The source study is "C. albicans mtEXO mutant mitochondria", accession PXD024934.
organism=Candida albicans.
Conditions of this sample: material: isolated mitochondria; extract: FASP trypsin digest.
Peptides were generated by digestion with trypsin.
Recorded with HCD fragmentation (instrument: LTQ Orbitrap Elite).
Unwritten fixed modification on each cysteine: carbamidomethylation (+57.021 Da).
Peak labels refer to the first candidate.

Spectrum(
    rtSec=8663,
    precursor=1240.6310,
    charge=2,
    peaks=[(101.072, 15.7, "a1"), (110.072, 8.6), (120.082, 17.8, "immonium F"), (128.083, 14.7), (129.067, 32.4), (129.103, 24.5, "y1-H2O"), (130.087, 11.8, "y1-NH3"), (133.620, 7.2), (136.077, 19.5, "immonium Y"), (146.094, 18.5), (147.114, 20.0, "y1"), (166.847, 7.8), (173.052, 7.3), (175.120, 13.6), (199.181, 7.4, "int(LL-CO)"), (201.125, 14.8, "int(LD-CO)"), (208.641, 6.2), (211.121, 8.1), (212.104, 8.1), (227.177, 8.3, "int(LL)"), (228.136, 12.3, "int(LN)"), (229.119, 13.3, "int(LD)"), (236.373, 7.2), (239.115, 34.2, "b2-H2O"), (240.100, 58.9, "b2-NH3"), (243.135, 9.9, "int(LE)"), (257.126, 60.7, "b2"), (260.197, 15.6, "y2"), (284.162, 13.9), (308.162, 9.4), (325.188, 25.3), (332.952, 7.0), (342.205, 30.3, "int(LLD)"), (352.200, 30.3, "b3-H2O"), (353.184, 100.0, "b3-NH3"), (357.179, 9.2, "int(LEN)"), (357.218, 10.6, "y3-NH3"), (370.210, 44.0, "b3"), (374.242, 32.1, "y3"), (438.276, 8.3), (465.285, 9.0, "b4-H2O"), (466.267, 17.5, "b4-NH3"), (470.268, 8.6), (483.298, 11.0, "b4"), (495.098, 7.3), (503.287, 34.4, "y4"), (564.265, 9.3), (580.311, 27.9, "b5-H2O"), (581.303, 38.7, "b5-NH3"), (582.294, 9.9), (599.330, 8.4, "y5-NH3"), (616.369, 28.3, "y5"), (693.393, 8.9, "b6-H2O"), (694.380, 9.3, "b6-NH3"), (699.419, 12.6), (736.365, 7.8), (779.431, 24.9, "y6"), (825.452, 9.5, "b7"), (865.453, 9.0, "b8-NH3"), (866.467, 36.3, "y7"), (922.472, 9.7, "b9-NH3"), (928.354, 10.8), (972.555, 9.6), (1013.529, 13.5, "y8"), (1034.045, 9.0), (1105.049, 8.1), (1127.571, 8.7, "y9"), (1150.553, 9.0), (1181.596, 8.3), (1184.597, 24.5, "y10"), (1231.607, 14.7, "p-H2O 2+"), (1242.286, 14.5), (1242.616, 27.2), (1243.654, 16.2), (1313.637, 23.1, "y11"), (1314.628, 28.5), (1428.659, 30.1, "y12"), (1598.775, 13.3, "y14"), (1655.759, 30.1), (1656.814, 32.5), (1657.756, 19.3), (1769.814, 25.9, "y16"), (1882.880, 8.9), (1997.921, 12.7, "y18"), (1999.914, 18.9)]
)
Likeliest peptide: QQLLDLNGGIDEGNFSYLENLK
Estimated probability: 99%
Chemical formula: C109H170N28O38; Theoretical neutral mass: 2479.2231 Da; Precursor mass error: +9.8 ppm; Intensity explained: 67%; Bonds covered: 18 of 21; From protein: Mitochondrial 37S ribosomal protein RSM26 (CAALFM_C504530WA, Q5AK82)